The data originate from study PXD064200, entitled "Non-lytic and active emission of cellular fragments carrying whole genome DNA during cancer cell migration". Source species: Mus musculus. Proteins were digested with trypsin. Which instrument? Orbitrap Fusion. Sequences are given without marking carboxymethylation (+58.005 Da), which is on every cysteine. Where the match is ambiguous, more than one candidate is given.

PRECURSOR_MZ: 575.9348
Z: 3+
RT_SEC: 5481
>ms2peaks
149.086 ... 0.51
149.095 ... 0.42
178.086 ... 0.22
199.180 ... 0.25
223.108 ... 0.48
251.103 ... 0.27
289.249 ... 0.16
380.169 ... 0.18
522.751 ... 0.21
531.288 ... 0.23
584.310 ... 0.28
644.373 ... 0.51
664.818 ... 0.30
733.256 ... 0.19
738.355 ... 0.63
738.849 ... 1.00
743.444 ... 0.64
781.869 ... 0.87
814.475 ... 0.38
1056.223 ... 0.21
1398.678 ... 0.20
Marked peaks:
- a2, 223.108
- b2, 251.103
- y4, 531.288
- y10++, 584.310
- y5, 644.373
- y11++, 664.818
- y12++, 738.355
- y12++ isotope, 738.849
- y6, 743.444
- y13++, 781.869
- y7, 814.475
Interpretation: YSFCTDHAVLVQT(fo)R
Confidence: probable, 85%
Molecular formula: C75H112N20O25S
Monoisotopic mass: 1724.7828 Da
Observed mass: 1724.783 Da
Residues whose order the peaks leave open: T5-H7, V11-R14